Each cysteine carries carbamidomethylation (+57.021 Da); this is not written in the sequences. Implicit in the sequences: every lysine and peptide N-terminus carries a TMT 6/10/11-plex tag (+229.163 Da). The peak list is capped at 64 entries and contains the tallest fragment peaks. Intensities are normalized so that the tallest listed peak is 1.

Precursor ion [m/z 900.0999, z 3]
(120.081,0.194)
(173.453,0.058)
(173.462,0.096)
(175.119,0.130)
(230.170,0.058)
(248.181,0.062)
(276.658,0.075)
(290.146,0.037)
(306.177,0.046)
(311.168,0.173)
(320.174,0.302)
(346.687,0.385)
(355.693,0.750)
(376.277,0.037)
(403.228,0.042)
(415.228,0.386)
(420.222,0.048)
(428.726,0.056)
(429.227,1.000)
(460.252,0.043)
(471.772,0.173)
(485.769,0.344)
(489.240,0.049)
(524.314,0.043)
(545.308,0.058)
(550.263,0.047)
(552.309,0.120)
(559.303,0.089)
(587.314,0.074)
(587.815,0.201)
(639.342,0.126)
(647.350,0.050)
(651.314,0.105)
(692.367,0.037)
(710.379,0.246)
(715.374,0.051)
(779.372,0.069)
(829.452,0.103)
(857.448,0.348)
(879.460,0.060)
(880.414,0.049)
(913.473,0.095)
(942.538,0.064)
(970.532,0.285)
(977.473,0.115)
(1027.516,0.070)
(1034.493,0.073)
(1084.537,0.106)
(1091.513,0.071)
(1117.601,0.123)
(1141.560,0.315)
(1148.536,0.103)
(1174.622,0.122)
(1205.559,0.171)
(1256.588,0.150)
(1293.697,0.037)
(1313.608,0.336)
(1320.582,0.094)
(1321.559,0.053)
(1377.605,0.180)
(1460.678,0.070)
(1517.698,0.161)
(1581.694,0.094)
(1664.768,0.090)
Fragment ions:
y(1): 175.119
y(2): 290.146
y(3): 403.228
y(4): 550.263
y(5): 651.314
y(6): 779.372
y(7): 880.414
y(8): 977.473
y(8)^2: 489.240
y(9): 1034.493
y(10): 1091.513
y(11): 1148.536
y(12): 1205.559
y(13): 1320.582
y(14): 1377.605
y(16): 1581.694
b(3): 552.309
b(3)^2: 276.658
b(4): 639.342
b(4)^2: 320.174
b(5): 710.379
b(5)^2: 355.693
b(6): 857.448
b(6)^2: 429.227
b(7): 970.532
b(7)^2: 485.769
b(8): 1117.601
b(8)^2: 559.303
b(9): 1174.622
b(9)^2: 587.815
y(5)-CH4SO: 587.314
y(6)-CH4SO: 715.374
y(8)-CH4SO: 913.473
y(10)-CH4SO: 1027.516
y(11)-CH4SO: 1084.537
y(12)-CH4SO: 1141.560
y(13)-CH4SO: 1256.588
y(14)-CH4SO: 1313.608
y(15)-CH4SO: 1460.678
y(16)-CH4SO: 1517.698
y(17)-CH4SO: 1664.768
b(4)-H2O^2: 311.168
b(5)-H2O: 692.367
b(5)-H2O^2: 346.687
b(6)-H2O^2: 420.222
a(3): 524.314
a(6): 829.452
a(7): 942.538
immonium F: 120.081
whole tag: 230.170
Candidates, best first:
1. ANHSAFLFGFGDGGGGPTQTM(+15.99)LDR (confidence 0.99)
Modified residues: oxidation on M21
Monoisotopic mass: 2697.2808 Da
Mass error: -1.1 ppm
Bonds covered: 21 of 23
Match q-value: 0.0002
Species: Homo sapiens
Measured neutral mass: 2697.278 Da
Stretches of unproven order: A1-H3

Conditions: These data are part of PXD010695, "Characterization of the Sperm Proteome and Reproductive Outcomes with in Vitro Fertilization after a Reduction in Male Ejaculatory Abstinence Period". Sampled organism(s): Homo sapiens. Experimental condition: material: sperm from semen; clinical group: normal. Proteolysis was carried out with trypsin. MS2 spectra: HCD, acquired on Orbitrap Fusion.